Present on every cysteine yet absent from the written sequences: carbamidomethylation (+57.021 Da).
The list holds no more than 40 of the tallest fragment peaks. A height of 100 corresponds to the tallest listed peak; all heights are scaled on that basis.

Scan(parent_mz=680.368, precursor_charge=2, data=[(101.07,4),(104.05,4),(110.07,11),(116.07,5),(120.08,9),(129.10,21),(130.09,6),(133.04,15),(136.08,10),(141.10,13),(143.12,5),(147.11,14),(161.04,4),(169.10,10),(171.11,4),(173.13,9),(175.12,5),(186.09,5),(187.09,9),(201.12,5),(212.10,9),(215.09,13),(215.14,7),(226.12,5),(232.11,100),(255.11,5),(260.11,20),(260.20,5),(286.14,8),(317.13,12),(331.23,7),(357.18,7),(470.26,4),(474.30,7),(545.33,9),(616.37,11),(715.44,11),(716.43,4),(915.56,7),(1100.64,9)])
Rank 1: CVGQSIVAAE(me)ALK, high, 90%
Cleavages seen: 10 of 12
Neutral mass: 1358.721 Da
Residues the ladder does not order: C1-V2, S5-I6
Peak assignments:
147.11	y1
260.20	y2
331.23	y3
474.30	y4
545.33	y5
616.37	y6
715.44	y7
915.56	y9
1100.64	y11
260.11	b2
317.13	b3
129.10	y1-H2O
130.09	y1-NH3
133.04	a1
232.11	a2
143.12	int VA-CO
171.11	int VA
173.13	int SI-CO
186.09	int GQ
201.12	int SI
286.14	int AAE(me)
357.18	int AAE(me)A
101.07	immonium Q

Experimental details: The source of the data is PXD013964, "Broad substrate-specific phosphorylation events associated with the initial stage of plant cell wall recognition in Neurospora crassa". The sample originates from Neurospora crassa. Sample conditions: strain: FGSC 2489; genotype: wild type; medium: Vogel's salts, pre-grown on 2% sucrose; treatment: cellobiose; dose: 0.5%; time: 2 minute. The digestion used trypsin. MS instrument: Q Exactive.